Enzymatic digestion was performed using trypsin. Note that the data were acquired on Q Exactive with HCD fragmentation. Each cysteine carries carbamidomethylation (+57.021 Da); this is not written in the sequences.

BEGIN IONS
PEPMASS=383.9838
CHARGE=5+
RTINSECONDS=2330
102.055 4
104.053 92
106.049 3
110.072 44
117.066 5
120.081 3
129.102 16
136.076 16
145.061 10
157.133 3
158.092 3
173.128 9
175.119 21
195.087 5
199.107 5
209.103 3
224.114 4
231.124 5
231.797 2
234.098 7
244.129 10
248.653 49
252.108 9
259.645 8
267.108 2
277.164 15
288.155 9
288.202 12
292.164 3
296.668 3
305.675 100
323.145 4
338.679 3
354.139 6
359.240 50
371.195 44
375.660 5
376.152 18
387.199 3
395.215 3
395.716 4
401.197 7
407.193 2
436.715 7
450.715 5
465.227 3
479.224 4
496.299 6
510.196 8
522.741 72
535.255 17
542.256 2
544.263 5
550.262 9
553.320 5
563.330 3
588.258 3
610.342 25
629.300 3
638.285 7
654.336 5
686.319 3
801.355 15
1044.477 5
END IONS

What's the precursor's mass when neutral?
In daltons, 1914.883, from (m/z − 1.00728) × 5.

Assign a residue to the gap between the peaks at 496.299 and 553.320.
The gap equals 57.021 and corresponds to glycine (G), which has a residue mass of 57.021.

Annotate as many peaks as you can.
ion	m/z
Imm-E	102.055
Imm-M	104.053
Imm-H	110.072
a2	117.066
Imm-Y	136.076
b2	145.061
y1-NH3	158.092
y1	175.119
internal GH	195.087
internal HA	209.103
b3	244.129
y4^2	248.653
internal GGH	252.108
internal HE	267.108
y5^2	277.164
y2	288.202
internal YK	292.164
y6^2	305.675
internal GGHA	323.145
y3	359.240
y7^2	371.195
b7^2	401.197
b4	407.193
b8^2	436.715
b9^2	465.227
y4	496.299
b10^2	522.741
y5	553.320
b11^2	588.258
y6	610.342
b6-H2O	654.336
b10	1044.477

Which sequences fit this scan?
SGVYKHEAGDMMGGHAIR
Confidence: 99%

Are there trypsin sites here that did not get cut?
1 skipped, after K5.

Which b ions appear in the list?
b2, b3, b4, b7, b8, b9, b10 and b11.

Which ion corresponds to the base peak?
m/z: 305.675 | Ion: y6^2 | Description: the last 6 residues (GGHAIR), charge 2+